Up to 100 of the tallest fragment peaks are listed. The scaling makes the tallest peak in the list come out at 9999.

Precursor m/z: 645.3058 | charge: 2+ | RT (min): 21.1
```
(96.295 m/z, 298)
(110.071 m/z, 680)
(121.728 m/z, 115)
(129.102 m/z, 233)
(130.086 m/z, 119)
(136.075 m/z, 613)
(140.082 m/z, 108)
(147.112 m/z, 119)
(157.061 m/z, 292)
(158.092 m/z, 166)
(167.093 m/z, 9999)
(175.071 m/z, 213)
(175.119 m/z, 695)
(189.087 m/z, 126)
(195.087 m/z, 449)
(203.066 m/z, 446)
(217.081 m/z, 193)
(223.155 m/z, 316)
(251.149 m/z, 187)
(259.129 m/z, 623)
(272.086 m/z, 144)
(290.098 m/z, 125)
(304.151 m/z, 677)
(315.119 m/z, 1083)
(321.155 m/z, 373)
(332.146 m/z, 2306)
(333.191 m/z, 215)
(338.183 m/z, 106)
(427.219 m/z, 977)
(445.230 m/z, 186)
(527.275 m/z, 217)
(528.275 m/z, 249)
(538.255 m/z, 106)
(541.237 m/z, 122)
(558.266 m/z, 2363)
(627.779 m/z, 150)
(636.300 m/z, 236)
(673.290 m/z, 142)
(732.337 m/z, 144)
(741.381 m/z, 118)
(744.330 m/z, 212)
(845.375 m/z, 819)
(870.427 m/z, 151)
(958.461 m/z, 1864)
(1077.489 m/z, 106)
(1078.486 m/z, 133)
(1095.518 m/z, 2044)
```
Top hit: [Carbamidomethyl]-HHITADGYYR (confidence 50%) / H[Carbamidomethyl]HITADGYYR (confidence 40%)
Positional isomers that this scan does not fully resolve.
From protein: Large ribosomal subunit protein bL32 (rpmF, P0A7N5) | Protein's organism: Escherichia coli | Measured neutral mass: 1288.597 Da
Fragment ions, assuming the first: 110.071 [H immonium] | 136.075 [Y immonium] | 158.092 [y1-NH3] | 167.093 [a1] | 175.119 [y1] | 195.087 [b1] | 223.155 [internal HI-CO] | 251.149 [internal HI] | 304.151 [a2] | 321.155 [y2-NH3] | 332.146 [b2] | 338.183 [y2] | 427.219 [b3-H2O] | 445.230 [b3] | 541.237 [y4-NH3] | 558.266 [y4] | 636.300 [p-H2O²⁺] | 673.290 [y5] | 732.337 [b6] | 744.330 [y6] | 845.375 [y7] | 958.461 [y8] | 1078.486 [y9-NH3] | 1095.518 [y9]

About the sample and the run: The sample was prepared from Escherichia coli. Digested with trypsin. Spectra from Q Exactive, fragmentation method HCD.